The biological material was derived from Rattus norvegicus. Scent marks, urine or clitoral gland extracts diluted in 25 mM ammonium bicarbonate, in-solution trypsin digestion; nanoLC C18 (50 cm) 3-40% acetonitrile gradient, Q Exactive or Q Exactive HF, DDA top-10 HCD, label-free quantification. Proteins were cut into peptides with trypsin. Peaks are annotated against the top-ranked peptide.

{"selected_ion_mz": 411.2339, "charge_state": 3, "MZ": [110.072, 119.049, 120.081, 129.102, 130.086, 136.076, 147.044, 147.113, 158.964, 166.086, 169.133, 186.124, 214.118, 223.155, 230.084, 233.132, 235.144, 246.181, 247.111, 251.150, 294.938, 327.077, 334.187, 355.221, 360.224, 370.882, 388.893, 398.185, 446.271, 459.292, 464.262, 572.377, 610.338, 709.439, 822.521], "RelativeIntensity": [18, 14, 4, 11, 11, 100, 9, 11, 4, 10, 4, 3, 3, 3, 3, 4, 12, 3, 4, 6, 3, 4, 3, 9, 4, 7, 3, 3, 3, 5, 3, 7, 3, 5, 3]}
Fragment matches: 147.113 [y1 +K], 246.181 [y2 +V], 360.224 [y3 +N], 459.292 [y4 +V], 572.377 [y5 +L], 709.439 [y6 +H], 355.221 [y6^2+], 822.521 [y7 +I], 129.102 [y1-H2O], 130.086 [y1-NH3], 235.144 [a2], 186.124 [internal VN-CO], 214.118 [internal VN], 223.155 [internal IH-CO], 247.111 [internal VM[Oxidation]], 251.150 [internal IH], 398.185 [internal M[Oxidation]IH], 464.262 [internal HLVN], 110.072 [immonium H], 136.076 [immonium Y]
Sequence: YVM[Oxidation]IHLVNVK
ID confidence: almost certain
Mods: oxidation on M3 | Bonds covered: 7 of 9 | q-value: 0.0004 | Source protein: RCG31930 (Mup4, A0A8I6A4R9) | Observed mass: 1230.680 Da | Residues the ladder does not order: Y1-M3